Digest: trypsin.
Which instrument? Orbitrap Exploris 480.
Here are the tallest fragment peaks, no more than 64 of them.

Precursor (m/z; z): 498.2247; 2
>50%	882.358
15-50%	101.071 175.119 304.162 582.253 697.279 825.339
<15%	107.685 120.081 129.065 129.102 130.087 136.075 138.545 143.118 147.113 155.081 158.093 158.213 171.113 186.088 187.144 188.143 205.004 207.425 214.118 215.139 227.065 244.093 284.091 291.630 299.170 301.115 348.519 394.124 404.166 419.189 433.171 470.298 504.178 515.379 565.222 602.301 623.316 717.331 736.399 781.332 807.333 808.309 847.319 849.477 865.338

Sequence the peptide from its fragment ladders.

Precursor record: m/z 498.2247 | charge 2+ | neutral mass 994.435 Da.

From the C-terminus, the y series, with water plus one proton (19.018) as its origin:
y1 175.119: +156.101 = R
y2 304.162: +129.043 = E
y3 419.189: +115.027 = D
y4 582.253: +163.064 = Y
y5 697.279: +115.026 = D
y6 825.339: +128.060 = Q
y7 882.358: +57.019 = G
Remaining mass between the last y ion and MH+: 113.08 = L/I

Stepping through the b ions from the N-terminus, beginning from a proton (1.007):
b2 171.113: +170.106 = a gap that could be A + V, or G + L/I
b3 299.170: +128.057 = Q

Result: LGQDYDER, 994.436 Da (calculated). Note that the steps do not separate L from I.

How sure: 99%
Fragment assignments: 882.358 (y7) | 304.162 (y2) | 697.279 (y5) | 582.253 (y4) | 101.071 (Imm-Q) | 175.119 (y1) | 825.339 (y6) | 865.338 (y7-NH3) | 404.166 (y6-H2O 2+) | 419.189 (y3) | 136.075 (Imm-Y) | 808.309 (y6-NH3) | 171.113 (b2) | 143.118 (a2) | 301.115 (int. GQD) | 291.630 (y4 2+) | 186.088 (int. GQ) | 807.333 (y6-H2O) | 299.170 (b3) | 158.093 (y1-NH3) | 394.124 (int. DYD) | 565.222 (y4-NH3) | 433.171 (y7-NH3 2+) | 244.093 (int. QD)